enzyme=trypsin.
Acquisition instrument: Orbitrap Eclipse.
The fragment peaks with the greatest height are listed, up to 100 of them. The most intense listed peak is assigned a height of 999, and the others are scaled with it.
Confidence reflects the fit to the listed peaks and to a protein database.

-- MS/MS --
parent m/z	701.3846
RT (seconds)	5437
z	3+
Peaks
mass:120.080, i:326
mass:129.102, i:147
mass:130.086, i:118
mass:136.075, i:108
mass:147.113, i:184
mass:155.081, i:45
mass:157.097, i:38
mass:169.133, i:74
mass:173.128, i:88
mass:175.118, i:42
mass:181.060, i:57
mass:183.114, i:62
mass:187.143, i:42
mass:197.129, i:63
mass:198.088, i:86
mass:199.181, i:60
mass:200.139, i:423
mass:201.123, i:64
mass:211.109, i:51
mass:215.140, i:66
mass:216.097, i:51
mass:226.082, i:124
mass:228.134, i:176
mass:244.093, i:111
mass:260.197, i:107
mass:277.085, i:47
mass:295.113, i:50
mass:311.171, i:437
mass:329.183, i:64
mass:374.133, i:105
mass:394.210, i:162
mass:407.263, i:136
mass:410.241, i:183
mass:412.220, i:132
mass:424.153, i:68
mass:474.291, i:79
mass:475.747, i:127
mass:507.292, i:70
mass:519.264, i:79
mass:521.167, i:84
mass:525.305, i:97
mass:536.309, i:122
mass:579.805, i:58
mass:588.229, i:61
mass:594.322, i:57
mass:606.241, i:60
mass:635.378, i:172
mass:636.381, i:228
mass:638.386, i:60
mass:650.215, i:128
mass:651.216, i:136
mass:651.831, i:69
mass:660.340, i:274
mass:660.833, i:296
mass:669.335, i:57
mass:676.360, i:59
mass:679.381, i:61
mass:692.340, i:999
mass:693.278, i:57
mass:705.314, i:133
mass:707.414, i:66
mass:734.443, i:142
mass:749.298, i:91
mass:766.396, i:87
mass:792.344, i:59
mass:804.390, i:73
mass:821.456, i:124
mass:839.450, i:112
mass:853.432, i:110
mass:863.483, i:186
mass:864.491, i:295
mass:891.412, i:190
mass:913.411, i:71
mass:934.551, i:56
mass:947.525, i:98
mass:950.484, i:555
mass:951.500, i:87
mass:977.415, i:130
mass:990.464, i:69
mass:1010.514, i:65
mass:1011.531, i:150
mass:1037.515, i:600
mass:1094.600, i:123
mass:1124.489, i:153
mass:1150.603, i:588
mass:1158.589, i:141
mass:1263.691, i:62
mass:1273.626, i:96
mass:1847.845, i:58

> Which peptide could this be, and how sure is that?
NLTVPVNTIISPSYEEVVK
Match probability: 99%
Not ruled out: none

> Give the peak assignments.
[(147.113, "y1+"), (173.128, "y3++"), (474.291, "y4+"), (766.396, "y6+"), (853.432, "y7+"), (950.484, "y8+"), (475.747, "y8++"), (1037.515, "y9+"), (519.264, "y9++"), (1150.603, "y10+"), (1263.691, "y11+"), (228.134, "b2+"), (329.183, "b3+"), (525.305, "b5+"), (839.450, "b8+"), (129.102, "y1-H2O+"), (130.086, "y1-NH3+"), (211.109, "b2-NH3+"), (311.171, "b3-H2O+"), (410.241, "b4-H2O+"), (507.292, "b5-H2O+"), (821.456, "b8-H2O+"), (934.551, "b9-H2O+"), (200.139, "a2+"), (412.220, "internal PVNT"), (606.241, "internal PSYEE"), (638.386, "internal PVNTII"), (705.314, "internal PSYEEV"), (136.075, "Imm-Y")]